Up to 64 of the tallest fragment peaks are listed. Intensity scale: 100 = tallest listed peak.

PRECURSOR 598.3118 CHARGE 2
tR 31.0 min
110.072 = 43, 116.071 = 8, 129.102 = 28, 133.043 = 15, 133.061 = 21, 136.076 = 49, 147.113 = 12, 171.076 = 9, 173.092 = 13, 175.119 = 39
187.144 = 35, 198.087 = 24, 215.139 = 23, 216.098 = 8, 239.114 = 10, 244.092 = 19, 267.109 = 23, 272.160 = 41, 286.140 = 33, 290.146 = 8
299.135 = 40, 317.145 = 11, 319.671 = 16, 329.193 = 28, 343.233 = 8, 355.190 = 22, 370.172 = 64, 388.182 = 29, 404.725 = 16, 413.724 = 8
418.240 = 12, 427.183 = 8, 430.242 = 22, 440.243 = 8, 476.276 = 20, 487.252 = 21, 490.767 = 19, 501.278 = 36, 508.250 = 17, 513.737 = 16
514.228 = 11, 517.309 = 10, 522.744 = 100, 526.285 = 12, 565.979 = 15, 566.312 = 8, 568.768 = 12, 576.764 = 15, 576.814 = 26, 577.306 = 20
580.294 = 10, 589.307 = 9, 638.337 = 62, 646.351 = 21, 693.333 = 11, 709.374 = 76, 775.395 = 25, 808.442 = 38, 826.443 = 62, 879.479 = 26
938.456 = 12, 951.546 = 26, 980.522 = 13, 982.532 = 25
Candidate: [Carbamyl]-TATAVAHATPGR
Assignment confidence: high
Formula: C49H82N18O17; Monoisotopic mass: 1194.6105 Da; Precursor mass error: -1.2 ppm; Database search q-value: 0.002; Protein match: 40s ribosomal protein s16 (A0A0F7SWQ1); Protein positions: 13-24; Neutral mass: 1194.609 Da
Annotated peaks: {"110.072": "immonium H", "173.092": "internal AT", "175.119": "y1", "198.087": "b2-H2O", "216.098": "b2", "272.160": "internal TAV", "299.135": "b3-H2O", "317.145": "b3", "319.671": "y6(2+)", "329.193": "y3", "355.190": "y7(2+)", "370.172": "b4-H2O", "388.182": "b4", "404.725": "y8(2+)", "430.242": "y4", "440.243": "y9(2+)", "487.252": "b5", "490.767": "y10(2+)", "501.278": "y5", "526.285": "y11(2+)", "589.307": "parent-H2O(2+)", "638.337": "y6", "709.374": "y7", "808.442": "y8", "879.479": "y9", "980.522": "y10"}

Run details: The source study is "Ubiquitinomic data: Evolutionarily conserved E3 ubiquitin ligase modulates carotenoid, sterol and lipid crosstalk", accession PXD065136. The specimen is from Phaffia rhodozyma. The sample: strain: CBS 6938; genotype: wild type; material: cells; time: 12 h culture; extract: K-ε-GG ubiquitin remnant peptide enrichment. Protease: trypsin. Recorded with HCD fragmentation (instrument: Q Exactive HF-X).